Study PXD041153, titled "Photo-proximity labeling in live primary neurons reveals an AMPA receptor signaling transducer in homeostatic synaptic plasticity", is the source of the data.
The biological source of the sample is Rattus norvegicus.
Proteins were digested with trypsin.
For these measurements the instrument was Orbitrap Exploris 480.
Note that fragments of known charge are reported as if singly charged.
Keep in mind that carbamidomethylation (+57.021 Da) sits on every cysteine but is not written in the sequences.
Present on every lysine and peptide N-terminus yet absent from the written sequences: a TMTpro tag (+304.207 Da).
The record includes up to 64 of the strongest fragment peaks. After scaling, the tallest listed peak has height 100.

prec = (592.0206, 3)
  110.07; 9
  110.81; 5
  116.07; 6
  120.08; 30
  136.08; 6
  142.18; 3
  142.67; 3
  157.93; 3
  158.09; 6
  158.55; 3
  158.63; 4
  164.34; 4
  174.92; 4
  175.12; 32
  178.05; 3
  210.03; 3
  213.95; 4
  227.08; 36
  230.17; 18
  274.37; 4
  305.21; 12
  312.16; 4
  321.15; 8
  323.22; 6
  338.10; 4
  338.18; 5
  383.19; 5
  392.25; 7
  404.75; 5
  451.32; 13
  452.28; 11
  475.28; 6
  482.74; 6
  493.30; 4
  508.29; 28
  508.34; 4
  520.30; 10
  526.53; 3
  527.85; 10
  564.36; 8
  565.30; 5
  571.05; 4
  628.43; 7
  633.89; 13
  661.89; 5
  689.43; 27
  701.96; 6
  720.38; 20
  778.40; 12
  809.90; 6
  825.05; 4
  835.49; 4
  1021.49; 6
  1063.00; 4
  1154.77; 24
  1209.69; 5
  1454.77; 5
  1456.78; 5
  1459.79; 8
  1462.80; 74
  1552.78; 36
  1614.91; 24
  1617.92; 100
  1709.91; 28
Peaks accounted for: immonium F 120.08, immonium Y 136.08, y1-NH3 158.09, y1 175.12, whole tag 305.21, y5^2 312.16, y2-NH3 321.15, y2 338.18, int. PDVA 383.19, b1 452.28, y4 508.29, b4^2 527.85, b6^2 633.89, y9^2 661.89, y8 1209.69
Assignment: FIGKPDVAYR (prob. 99%)
Mods: only the fixed ones
Elemental formula: C71[13C]14H134N16[15N]4O20
Precursor mass error: -2.0 ppm
Cleavages seen: 7 of 9
Protein's organism: Rattus norvegicus
Precursor neutral mass: 1773.040 Da